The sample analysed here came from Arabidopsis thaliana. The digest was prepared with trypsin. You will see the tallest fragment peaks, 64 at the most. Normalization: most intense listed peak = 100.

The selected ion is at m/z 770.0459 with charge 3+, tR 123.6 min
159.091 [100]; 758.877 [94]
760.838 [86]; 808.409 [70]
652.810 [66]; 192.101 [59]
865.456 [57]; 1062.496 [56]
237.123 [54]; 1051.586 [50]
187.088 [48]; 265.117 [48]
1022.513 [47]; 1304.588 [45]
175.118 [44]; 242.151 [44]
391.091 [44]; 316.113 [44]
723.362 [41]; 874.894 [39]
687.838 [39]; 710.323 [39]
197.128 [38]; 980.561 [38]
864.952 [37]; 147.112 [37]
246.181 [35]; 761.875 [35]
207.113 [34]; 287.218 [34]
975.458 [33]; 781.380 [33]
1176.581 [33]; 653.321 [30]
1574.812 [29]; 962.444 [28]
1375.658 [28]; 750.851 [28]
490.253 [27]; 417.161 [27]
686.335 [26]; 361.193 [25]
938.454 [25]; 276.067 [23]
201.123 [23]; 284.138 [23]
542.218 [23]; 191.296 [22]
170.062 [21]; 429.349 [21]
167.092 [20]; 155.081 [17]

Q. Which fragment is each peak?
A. 175.12 is y1 +R, 653.32 is y5, 781.38 is y6 +Q, 975.46 is y7 +H[Carbamidomethyl], 1062.50 is y8 +S, 687.84 is y11++ +AQL, 723.36 is y12++ +A, 758.88 is y13++ +A, 808.41 is y14++ +V, 864.95 is y15++ +L, 1022.51 is y18++ +DEA, 265.12 is b2 +YT, 237.12 is a2, 242.15 is int. VAA, 316.11 is int. DEA, 417.16 is int. TDEA, 865.46 is y15++ isotope

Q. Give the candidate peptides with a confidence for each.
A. YTDEALVAAAQLSH[Carbamidomethyl]QYISDR
Confidence: 90%

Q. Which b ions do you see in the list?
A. b2.

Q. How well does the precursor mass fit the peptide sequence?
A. By calculation the m/z is 770.0450, which means an error of +1.2 ppm.

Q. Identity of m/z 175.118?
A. The ion y1 accounts for m/z 175.118: the last residue (R), charge 1+.

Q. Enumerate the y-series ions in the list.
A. y1, y5, y6, y7, y8, y11, y12, y13, y14, y15 and y18.